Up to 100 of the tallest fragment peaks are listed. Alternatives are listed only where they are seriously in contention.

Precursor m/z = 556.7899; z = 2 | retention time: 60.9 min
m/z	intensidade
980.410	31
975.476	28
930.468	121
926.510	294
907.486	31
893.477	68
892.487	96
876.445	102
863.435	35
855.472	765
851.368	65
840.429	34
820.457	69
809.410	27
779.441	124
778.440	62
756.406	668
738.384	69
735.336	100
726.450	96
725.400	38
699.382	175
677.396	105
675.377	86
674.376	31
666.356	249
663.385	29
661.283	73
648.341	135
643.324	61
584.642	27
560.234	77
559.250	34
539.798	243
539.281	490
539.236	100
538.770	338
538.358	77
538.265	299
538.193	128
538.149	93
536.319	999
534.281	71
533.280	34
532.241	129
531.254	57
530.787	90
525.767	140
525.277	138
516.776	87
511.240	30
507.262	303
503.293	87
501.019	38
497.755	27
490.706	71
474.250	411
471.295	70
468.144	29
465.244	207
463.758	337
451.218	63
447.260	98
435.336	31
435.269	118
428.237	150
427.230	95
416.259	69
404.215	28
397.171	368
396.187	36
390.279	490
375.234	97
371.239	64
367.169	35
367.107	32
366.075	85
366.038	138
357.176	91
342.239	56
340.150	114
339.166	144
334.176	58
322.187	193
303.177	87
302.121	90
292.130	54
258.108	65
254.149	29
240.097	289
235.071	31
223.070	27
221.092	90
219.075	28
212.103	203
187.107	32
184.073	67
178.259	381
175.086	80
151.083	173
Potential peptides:
- QEVGYTIRF: 0.99
Mods: none
Molecular formula: C51H77N13O15
Protein: ATP-dependent RNA helicase DHX8 (DHX8, Q14562)
Protein positions: 640-648
Organism: Homo sapiens
Measured neutral mass: 1111.565 Da
Fragment ions: y2 at 322.187, y3 at 435.269, y4 at 536.319, y5 at 699.382, y6 at 756.406, y7 at 855.472, y7^2 at 428.237, b2 at 258.108, b3 at 357.176, b8^2 at 474.250, y6-H2O at 738.384, b2-H2O at 240.097, b3-H2O at 339.166, b3-NH3 at 340.150, b4-H2O at 396.187, b4-NH3 at 397.171, b5-H2O at 559.250, b5-NH3 at 560.234, b6-NH3 at 661.283, b8-NH3 at 930.468, b8-H2O^2 at 465.244, TIR internal at 371.239

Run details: The sample originates from Homo sapiens. Conditions of this sample: material: brain tumor tissue; clinical group: medulloblastoma; extract: HLA class I immunoprecipitation (W6/32). No protease digestion was performed before the peptides were measured. Fragment spectra were generated by CID and measured on Orbitrap Fusion Lumos.